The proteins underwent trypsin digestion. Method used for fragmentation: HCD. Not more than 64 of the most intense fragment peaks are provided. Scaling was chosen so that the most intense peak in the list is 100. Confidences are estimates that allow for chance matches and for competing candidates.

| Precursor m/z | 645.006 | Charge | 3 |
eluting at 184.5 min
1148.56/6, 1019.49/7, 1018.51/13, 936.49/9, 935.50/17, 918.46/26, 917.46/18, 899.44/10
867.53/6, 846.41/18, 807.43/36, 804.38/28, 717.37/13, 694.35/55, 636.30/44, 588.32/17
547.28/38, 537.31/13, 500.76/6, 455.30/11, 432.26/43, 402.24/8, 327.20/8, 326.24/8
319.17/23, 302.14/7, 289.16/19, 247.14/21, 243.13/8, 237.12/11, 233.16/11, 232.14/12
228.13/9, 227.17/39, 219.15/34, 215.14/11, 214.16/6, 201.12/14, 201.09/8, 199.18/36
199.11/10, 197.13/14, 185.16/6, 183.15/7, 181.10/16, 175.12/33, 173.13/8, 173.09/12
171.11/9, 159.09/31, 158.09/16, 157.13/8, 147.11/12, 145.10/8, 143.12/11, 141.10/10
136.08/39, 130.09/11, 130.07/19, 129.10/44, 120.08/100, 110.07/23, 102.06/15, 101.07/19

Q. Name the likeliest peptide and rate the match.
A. LLVAGSEDGGVQLFDISGR, 99%

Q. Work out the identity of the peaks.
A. 175.12 y1, 232.14 y2, 319.17 y3, 432.26 y4, 547.28 y5, 694.35 y6, 807.43 y7, 935.50 y8, 804.38 y16^2, 227.17 b2, 326.24 b3, 899.44 b10, 158.09 y1-17, 302.14 y3-17, 918.46 y8-17, 199.18 a2, 143.12 internal VA-28, 171.11 internal VA, 173.13 internal IS-28, 201.12 internal IS, 228.13 internal VQ, 101.07 imm. Q, 102.06 imm. E, 120.08 imm. F

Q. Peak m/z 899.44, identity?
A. m/z 899.44 is labelled b10, which refers to the first 10 residues (LLVAGSEDGG), charge 1+.